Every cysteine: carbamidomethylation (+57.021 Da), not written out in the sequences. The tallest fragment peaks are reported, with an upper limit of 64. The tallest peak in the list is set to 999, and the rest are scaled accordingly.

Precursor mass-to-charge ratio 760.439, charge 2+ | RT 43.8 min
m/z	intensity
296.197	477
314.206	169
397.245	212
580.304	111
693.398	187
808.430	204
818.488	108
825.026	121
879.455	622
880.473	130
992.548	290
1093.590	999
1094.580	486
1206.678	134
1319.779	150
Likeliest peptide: LSLITIADLIEYR, confident, 99%
Molecular formula: C70H118N16O21
Bond coverage: 8 of 12
From protein: 3,4-dihydroxy-2-butanone 4-phosphate synthase (ribB, A0AAE6G099)
Neutral mass: 1518.863 Da
Fragment matches: 1093.590 -> y_9+, 879.455 -> y_7+, 296.197 -> b_3-H2O+, 992.548 -> y_8+, 808.430 -> y_6+, 693.398 -> y_5+, 314.206 -> b_3+, 1319.779 -> y_11+, 1206.678 -> y_10+, 580.304 -> y_4+

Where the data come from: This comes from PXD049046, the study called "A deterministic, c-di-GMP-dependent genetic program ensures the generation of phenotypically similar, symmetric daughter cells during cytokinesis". The sample analysed here came from Myxococcus xanthus. Sample conditions: material: cells; treatment: biotin 100 µM and cephalexin 35 µg/ml; time: 4 h; medium: 1% CTT liquid medium; extract: streptavidin enrichment of biotinylated proteins, on-bead tryptic digest. Digestion of the proteins employed trypsin. Spectra were recorded on Orbitrap Exploris 480 using HCD fragmentation.